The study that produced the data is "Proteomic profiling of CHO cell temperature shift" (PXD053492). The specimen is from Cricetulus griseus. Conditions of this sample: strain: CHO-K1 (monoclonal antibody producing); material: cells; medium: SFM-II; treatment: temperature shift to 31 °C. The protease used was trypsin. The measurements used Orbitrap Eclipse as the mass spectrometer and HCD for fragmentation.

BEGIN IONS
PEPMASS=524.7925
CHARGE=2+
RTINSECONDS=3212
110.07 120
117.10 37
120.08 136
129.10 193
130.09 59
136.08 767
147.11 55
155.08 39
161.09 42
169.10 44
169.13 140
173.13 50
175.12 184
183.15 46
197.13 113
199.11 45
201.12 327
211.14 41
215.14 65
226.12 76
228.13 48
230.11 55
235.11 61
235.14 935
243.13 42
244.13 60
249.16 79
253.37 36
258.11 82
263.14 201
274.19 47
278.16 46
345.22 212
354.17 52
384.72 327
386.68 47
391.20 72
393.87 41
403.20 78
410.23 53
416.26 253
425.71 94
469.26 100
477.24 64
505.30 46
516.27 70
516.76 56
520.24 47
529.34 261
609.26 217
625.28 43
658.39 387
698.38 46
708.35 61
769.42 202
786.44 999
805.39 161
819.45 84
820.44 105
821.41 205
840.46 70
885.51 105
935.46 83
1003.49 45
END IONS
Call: YVQELAAVR (99%)
Calculated monoisotopic mass: 1047.5713 Da; Intensity explained: 60%; Bonds covered: 8 of 8; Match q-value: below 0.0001; Measured neutral mass: 1047.570 Da; Residues the ladder does not order: none
Annotation: 136.08 [imm. Y]; 175.12 [y1+]; 215.14 [internal-EL-CO]; 228.13 [internal-VQ]; 230.11 [internal-QE-CO]; 235.14 [a2+]; 243.13 [internal-EL]; 258.11 [internal-QE]; 263.14 [b2+]; 274.19 [y2+]; 345.22 [y3+]; 384.72 [y7-H2O++]; 391.20 [b3+]; 416.26 [y4+]; 516.27 [precursor-NH3++]; 520.24 [b4+]; 529.34 [y5+]; 658.39 [y6+]; 769.42 [y7-NH3+]; 786.44 [y7+]; 885.51 [y8+]